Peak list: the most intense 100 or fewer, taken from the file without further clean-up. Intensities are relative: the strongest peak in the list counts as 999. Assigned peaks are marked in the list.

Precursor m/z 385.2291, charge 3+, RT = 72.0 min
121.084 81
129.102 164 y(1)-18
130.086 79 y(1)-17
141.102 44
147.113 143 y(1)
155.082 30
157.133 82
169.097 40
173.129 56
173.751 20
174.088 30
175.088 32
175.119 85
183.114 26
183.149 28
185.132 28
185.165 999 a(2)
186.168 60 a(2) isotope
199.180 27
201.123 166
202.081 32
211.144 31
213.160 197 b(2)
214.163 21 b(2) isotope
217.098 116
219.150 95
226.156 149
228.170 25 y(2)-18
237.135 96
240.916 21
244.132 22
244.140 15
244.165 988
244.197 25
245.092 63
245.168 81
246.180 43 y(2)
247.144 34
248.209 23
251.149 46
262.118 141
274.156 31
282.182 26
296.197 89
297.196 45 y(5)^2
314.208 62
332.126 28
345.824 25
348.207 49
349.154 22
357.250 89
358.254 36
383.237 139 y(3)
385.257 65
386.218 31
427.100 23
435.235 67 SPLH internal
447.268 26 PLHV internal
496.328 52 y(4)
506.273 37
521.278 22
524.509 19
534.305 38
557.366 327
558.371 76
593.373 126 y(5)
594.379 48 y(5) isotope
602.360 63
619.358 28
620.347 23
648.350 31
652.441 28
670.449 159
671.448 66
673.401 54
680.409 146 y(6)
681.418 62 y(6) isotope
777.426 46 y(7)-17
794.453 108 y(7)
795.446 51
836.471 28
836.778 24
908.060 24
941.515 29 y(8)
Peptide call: LVFNSPLHVK
Certainty: 99%
Lower-ranked matches: none found
PTMs: none; Precursor mass error: -0.1 ppm; Backbone bonds with an ion: 8 of 9; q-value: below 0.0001; Protein match: sn-glycerol-3-phosphate-binding periplasmic protein UgpB (ugpB, Q1LLP2); Organism: Cupriavidus metallidurans; Observed mass: 1152.665 Da; Residues the ladder does not order: L1-V2

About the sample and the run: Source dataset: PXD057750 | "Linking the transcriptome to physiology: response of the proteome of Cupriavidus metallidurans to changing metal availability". Derived from Cupriavidus metallidurans CH34. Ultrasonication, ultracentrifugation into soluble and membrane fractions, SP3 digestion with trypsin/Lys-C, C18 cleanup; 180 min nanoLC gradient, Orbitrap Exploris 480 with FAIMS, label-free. Experimental condition: medium: Tris-buffered mineral salt medium with sodium gluconate. Digestion was done with trypsin. These are HCD spectra acquired on Orbitrap Exploris 480.